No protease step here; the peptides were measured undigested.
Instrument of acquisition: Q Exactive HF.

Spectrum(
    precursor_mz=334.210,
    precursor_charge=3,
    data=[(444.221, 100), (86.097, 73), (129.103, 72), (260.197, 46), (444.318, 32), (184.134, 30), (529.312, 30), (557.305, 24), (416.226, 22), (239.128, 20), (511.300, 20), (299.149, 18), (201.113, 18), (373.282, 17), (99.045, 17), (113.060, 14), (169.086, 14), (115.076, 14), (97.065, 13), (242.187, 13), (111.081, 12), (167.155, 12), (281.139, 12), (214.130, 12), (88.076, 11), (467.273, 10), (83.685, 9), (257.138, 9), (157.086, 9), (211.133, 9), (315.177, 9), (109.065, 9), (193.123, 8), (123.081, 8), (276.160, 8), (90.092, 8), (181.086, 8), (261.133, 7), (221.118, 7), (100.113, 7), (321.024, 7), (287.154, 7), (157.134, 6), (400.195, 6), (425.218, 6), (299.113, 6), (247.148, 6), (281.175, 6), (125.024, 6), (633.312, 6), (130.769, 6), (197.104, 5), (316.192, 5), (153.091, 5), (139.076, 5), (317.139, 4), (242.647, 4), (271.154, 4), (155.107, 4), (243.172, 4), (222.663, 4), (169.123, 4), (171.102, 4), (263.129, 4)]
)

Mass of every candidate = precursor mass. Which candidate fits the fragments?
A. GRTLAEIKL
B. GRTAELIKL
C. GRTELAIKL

C, GRTELAIKL.

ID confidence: very high
Peak assignments:
imm(L/I) 86.097
b(2)-NH3 197.104
b(2) 214.130
y(4)++ 222.663
y(2)-H2O 242.187
y(2)-NH3 243.172
y(2) 260.197
b(3) 315.177
y(3) 373.282
a(4) 416.226
b(4) 444.221
y(4) 444.318
a(5) 529.312
b(5) 557.305